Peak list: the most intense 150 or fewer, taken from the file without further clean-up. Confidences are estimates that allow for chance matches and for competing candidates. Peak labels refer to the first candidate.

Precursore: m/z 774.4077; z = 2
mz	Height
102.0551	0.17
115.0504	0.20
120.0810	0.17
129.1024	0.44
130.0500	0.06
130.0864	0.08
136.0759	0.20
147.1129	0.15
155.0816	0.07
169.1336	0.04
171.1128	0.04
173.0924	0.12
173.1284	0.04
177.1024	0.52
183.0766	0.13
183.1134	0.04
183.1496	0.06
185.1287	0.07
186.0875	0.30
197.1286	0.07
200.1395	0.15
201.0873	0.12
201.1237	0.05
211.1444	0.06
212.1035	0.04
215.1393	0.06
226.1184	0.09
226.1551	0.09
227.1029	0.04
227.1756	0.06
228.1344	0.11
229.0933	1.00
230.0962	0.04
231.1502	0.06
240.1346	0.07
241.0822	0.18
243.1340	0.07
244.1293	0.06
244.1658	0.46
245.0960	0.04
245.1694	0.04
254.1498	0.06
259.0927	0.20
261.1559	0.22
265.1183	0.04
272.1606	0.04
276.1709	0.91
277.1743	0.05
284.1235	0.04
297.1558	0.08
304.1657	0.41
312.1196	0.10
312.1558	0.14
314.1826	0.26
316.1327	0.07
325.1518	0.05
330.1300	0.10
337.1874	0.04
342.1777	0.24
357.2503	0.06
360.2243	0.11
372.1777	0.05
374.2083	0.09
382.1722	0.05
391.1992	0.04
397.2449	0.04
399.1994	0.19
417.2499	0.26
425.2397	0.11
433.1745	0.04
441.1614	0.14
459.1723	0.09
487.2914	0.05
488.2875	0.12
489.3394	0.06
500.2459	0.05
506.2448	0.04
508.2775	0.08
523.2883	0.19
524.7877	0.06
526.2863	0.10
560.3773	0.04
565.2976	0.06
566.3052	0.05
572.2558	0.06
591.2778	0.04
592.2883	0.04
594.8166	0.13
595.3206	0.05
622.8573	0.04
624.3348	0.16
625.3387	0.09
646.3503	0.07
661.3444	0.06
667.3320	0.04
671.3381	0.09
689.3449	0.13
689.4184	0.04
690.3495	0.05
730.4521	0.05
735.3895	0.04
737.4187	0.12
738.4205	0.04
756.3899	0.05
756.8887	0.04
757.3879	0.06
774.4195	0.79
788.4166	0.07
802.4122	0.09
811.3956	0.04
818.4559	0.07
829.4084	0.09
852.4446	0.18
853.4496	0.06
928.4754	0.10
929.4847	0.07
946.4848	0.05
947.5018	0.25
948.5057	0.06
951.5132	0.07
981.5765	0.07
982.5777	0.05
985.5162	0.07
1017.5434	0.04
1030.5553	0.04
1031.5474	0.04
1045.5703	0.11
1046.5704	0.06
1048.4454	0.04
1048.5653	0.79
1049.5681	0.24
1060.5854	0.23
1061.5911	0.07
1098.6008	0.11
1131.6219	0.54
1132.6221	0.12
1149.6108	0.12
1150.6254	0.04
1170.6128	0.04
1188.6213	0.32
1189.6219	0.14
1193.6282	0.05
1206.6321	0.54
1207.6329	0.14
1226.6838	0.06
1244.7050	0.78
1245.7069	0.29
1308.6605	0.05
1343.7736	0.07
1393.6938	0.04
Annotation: y1 at 147.1129 | y2 at 261.1559 | y3 at 360.2243 | y4 at 523.2883 | y5 at 624.3348 | y6 at 737.4187 | y7 at 852.4446 | y8 at 951.5132 | y9 at 1048.5653 | y9++ at 524.7877 | y10 at 1149.6108 | y11 at 1206.6321 | y1-H2O at 129.1024 | y1-NH3 at 130.0864 | y2-NH3 at 244.1293 | y9-H2O at 1030.5553 | y9-NH3 at 1031.5474 | y11-H2O++ at 594.8166 | a2 at 201.0873 | int IGT-H2O at 254.1498 | int IGT at 272.1606 | int PVD at 312.1558 | int PVDI at 425.2397 | int PVDIT at 526.2863 | int PVDITY at 689.3449 | immonium Y at 136.0759 | y11-H2O++ isotope at 595.3206 | y5 isotope at 625.3387 | int PVDITY isotope at 690.3495 | y6 isotope at 738.4205 | y7 isotope at 853.4496 | y9 isotope at 1049.5681 | y10 isotope at 1150.6254 | y11 isotope at 1207.6329
Top candidate: (ac)-AN(deam)IGTPVDITYVNK
Conf.: 85%
Close rivals: none of these (prob. 15%)
Chemical formula: C69H110N16O24
Mass error: +8.4 ppm
Order not fixed by the main ion series: A1-I3

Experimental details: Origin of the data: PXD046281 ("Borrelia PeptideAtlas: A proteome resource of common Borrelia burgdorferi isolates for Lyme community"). Derived from Borreliella burgdorferi. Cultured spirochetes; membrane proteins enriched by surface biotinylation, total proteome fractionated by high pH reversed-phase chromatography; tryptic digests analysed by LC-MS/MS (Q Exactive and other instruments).